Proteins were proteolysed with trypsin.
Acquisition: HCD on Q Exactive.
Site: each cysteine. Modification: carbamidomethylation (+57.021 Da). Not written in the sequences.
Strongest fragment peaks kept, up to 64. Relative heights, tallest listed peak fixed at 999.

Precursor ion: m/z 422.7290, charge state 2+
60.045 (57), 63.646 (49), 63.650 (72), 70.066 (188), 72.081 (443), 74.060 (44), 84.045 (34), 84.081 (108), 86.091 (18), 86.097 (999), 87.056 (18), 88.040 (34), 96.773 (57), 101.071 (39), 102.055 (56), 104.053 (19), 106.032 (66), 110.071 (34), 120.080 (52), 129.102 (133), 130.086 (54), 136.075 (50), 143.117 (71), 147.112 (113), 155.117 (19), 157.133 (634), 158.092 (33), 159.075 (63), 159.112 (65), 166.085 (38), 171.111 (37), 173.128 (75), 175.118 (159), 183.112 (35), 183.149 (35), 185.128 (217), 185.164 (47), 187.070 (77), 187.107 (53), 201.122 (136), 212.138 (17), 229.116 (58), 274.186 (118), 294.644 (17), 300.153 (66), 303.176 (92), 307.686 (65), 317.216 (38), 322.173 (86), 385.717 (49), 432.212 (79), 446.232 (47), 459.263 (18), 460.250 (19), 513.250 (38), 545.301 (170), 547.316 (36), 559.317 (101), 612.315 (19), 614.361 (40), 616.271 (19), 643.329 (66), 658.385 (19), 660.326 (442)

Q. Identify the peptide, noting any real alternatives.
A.
#1 ALDLEQR, almost certain

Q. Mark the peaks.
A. imm. E-H2O 84.045 | imm. L/I 86.097 | imm. D 88.040 | imm. Q 101.071 | imm. E 102.055 | a_2 157.133 | y_1-NH3 158.092 | y_1 175.118 | b_2 185.128 | int(LD-CO) 201.122 | int(LD) 229.116 | b_3 300.153 | y_2 303.176 | y_3 432.212 | y_4 545.301 | y_5 660.326

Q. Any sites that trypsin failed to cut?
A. Missed sites: 0.

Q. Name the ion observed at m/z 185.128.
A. The identity of the m/z 185.128 peak is b_2: the first 2 residues (AL), charge 1+.